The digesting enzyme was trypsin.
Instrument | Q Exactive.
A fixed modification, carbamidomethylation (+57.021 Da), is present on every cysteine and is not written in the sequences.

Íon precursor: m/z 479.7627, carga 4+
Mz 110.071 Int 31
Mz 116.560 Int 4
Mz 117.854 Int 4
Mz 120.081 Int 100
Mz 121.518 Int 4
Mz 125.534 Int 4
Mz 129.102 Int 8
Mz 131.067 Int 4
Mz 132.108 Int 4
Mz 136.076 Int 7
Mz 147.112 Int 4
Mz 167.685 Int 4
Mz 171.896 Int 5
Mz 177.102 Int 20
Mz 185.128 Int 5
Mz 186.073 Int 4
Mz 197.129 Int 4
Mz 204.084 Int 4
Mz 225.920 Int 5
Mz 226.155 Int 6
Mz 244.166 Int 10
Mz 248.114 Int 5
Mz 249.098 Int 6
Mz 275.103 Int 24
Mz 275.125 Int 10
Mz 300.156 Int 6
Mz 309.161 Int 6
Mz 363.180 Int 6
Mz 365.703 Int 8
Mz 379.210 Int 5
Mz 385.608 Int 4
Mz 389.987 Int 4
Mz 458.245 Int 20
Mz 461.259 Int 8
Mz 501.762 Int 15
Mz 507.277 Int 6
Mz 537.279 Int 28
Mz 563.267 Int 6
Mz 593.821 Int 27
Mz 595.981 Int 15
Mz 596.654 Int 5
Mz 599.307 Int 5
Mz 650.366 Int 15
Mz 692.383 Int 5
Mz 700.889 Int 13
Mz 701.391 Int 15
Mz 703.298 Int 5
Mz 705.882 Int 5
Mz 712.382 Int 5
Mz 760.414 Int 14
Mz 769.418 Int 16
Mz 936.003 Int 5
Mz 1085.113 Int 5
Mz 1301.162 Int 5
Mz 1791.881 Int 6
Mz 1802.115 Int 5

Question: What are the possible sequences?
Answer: IQHHTLLASPVRAEMGR (very strong, 99%)

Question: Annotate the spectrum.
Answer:
| m/z | ion |
|---|---|
| 110.071 | imm H |
| 537.279 | y10 2+ |
| 593.821 | y11 2+ |
| 458.245 | y8 2+ |
| 769.418 | y14 2+ |
| 501.762 | y9 2+ |
| 650.366 | y12 2+ |
| 701.391 | y13 2+ iso1 |
| 760.414 | y14-H2O 2+ |
| 700.889 | y13 2+ |
| 365.703 | b6 2+ |
| 300.156 | b5-H2O 2+ |
| 309.161 | b5 2+ |
| 563.267 | y5 |
| 363.180 | y3 |
| 599.307 | b5-H2O |
| 379.210 | b3 |
| 692.383 | y13-NH3 2+ |
| 712.382 | b6-H2O |

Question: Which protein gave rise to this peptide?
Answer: Alpha-2-macroglobulin (A2M, Q7SIH1, Bos taurus), residues 699 to 715.

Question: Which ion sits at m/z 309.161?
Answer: m/z 309.161 is due to b5 2+, that is, the first 5 residues (IQHHT), charge 2+.